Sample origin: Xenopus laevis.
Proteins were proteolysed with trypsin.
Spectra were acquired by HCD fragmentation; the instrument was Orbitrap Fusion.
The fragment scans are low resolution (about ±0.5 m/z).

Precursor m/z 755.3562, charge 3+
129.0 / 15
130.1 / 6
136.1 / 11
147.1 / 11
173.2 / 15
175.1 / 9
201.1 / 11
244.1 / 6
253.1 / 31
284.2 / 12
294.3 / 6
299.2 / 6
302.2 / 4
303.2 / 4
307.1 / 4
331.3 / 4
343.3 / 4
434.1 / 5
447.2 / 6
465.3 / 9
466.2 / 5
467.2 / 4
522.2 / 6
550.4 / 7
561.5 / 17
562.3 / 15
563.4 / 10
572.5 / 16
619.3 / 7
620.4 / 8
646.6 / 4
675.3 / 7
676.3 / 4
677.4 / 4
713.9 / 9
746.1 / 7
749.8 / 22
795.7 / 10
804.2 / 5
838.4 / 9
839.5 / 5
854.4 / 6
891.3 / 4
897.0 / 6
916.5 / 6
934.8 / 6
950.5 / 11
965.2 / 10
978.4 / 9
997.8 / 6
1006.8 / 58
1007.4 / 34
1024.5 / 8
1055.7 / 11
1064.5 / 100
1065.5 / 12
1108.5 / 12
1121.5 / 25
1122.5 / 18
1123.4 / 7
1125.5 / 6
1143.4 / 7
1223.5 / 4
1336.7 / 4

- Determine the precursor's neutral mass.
  2263.047 Da, i.e. (m/z − 1.00728) × 3.

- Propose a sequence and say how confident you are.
  HDGSNFRDLTPGEYIQMAGR (confidence 99%)

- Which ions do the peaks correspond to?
  175.1 = y1 | 303.2 = y3 | 434.1 = y4 | 562.3 = y5 | 675.3 = y6 | 838.4 = y7 | 1121.5 = y10 | 561.5 = y10^2+ | 804.2 = y14^2+ | 934.8 = y16^2+ | 978.4 = y17^2+ | 1006.8 = y18^2+ | 253.1 = b2 | 465.3 = b8^2+ | 1143.4 = b10 | 572.5 = b10^2+ | 713.9 = b13^2+ | 950.5 = y8-NH3 | 1007.4 = y9-NH3 | 1125.5 = b10-H2O | 1223.5 = b11-NH3 | 795.7 = b14^2+ or y14-NH3^2+ | 749.8 = precursor-H2O^3+ | 136.1 = immonium Y | 839.5 = y7 13C | 1122.5 = y10 13C

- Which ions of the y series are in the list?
  y1, y3, y4, y5, y6, y7, y10, y14, y16, y17 and y18.

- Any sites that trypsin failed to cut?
  Missed cleavage count: 1; located after R7.